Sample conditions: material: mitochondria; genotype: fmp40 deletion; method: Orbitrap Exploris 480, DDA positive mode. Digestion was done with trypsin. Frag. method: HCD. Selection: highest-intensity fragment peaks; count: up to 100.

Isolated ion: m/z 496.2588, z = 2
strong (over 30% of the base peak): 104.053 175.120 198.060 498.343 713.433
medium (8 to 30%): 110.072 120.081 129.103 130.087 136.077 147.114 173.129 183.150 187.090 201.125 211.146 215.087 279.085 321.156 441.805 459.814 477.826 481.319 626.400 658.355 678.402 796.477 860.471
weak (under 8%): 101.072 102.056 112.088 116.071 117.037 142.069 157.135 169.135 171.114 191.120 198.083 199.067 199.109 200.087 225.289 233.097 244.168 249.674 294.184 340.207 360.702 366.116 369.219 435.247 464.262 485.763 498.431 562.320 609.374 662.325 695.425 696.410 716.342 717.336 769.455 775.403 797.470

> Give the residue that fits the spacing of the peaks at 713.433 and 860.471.
A gap of 147.038 fits methionine (M) with oxidation, residue mass 147.035.

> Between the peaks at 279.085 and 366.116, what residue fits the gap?
The spacing comes out at 87.031. That corresponds to serine (S), residue mass 87.032.

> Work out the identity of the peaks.
713.433 -> y6, 498.343 -> y4, 104.053 -> M immonium, 175.120 -> y1, 279.085 -> b2, 626.400 -> y5, 481.319 -> y4-NH3, 215.087 -> b2-CH4SO, 860.471 -> y7, 609.374 -> y5-NH3, 695.425 -> y6-H2O, 101.072 -> Q immonium, 366.116 -> b3, 696.410 -> y6-NH3, 464.262 -> precursor-CH4SO++, 112.088 -> R-NH3 immonium, 249.674 -> y4++

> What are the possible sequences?
MM(ox)SQPLLR
ID confidence: good, 95%

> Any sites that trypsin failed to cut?
Zero missed sites.